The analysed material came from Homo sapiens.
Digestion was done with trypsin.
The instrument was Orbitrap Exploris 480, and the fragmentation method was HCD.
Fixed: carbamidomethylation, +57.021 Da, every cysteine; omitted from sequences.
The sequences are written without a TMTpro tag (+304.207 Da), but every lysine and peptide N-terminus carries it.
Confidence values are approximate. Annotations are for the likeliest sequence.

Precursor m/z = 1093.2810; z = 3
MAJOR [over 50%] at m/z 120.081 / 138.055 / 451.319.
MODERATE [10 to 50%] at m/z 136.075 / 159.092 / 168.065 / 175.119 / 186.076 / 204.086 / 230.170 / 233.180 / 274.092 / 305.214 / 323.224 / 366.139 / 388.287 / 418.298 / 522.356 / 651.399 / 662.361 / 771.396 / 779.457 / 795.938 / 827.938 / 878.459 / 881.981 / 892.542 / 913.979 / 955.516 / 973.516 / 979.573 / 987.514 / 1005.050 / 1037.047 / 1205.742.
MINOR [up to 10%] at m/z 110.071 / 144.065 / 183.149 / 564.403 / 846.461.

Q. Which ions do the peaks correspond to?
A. F immonium 120.08, whole tag 305.21, y1 451.32, y2 522.36, y3 651.40, b6^2 662.36, b8^2 771.40, y4 779.46, b9^2 827.94, b10^2 878.46, y5 892.54, b11^2 913.98, y6 979.57, b12^2 987.51, b13^2 1037.05, y8 1205.74

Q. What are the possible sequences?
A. NNNEKDM[+15.9949]ALTAFVLISLQEAK
Confidence in the match: 99%

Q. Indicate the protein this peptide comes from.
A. Complement C3 (C3, P01024), residues 1135 to 1155.